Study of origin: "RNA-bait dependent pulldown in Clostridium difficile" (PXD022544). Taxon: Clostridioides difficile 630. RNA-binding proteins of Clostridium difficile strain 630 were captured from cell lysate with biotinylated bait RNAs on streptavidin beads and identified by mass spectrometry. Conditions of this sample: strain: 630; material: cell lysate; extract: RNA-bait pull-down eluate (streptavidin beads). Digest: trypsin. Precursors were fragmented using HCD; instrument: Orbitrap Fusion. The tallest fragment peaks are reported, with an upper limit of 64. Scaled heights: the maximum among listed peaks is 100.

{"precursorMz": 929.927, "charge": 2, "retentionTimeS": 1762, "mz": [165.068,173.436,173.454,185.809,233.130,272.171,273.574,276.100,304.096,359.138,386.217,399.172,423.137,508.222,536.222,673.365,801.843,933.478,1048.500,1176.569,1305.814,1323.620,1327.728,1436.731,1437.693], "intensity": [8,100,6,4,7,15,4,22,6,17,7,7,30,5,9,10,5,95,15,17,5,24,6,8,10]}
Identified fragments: y2 +PR (272.171) | y3 +N (386.217) | y6 +SSL (673.365) | y8 +PY (933.478) | y9 +D (1048.500) | y10 +Q (1176.569) | y11 +F (1323.620) | y12 +I (1436.731) | b2 +M[Oxidation]Q (276.100) | b3 +M[Oxidation] (423.137) | b4 +I (536.222) | b3-CH4SO (359.138)
Peptide call: M[Oxidation]QM[Oxidation]IFQDPYSSLNPR - 99%
PTMs: oxidation on M1 and oxidation on M3; Formula: C80H123N21O26S2; Intensity explained: 61%; Bonds covered: 9 of 14; Protein match: ABC-type transport system, ATP-binding protein putative oligopeptide transport system (CD630_26700, Q183A4); Position in protein: 97-111; Measured neutral mass: 1857.839 Da; Stretches of unproven order: M1-Q2, P8-Y9, S10-L12, P14-R15